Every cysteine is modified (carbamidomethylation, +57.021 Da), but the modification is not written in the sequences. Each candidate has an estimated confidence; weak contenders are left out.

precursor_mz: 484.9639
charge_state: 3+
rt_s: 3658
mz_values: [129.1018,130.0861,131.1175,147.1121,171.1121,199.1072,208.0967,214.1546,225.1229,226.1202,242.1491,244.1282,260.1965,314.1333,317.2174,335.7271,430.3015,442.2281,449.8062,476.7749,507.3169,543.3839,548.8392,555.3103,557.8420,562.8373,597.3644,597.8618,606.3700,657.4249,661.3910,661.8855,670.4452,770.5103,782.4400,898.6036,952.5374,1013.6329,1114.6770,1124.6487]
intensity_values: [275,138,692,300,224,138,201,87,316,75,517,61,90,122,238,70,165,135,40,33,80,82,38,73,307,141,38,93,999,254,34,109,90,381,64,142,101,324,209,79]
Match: IQPTDKINILGLK
Probability: 0.99
PTMs: none
Mass error: -0.9 ppm
Share of listed intensity explained: 80%
Protein: Aconitate hydratase, mitochondrial (A0A7M7IW42)
Residues: 724-736
Organism: Nasonia vitripennis
Residues whose order the peaks leave open: I1-Q2
Fragment assignments: y1-H2O at 129.1018; y1-NH3 at 130.0861; y1 at 147.1121; LG internal at 171.1121; PT internal at 199.1072; a2 at 214.1546; b2-NH3 at 225.1229; b2 at 242.1491; DK internal at 244.1282; y2 at 260.1965; PTD internal at 314.1333; y3 at 317.2174; y4 at 430.3015; PTDK internal at 442.2281; y8^2 at 449.8062; y9^2 at 507.3169; y5 at 543.3839; y10-H2O^2 at 548.8392; PTDKI internal at 555.3103; y10^2 at 557.8420; y11-H2O^2 at 597.3644; y11-NH3^2 at 597.8618; y11^2 at 606.3700; y6 at 657.4249; y12-H2O^2 at 661.3910; y12-NH3^2 at 661.8855; y7 at 770.5103; y8 at 898.6036; y9 at 1013.6329; y10 at 1114.6770

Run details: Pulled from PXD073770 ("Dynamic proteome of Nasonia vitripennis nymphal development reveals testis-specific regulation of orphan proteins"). Species of origin: Nasonia vitripennis. Digestion: trypsin. Tandem mass spectra were obtained on Q Exactive HF.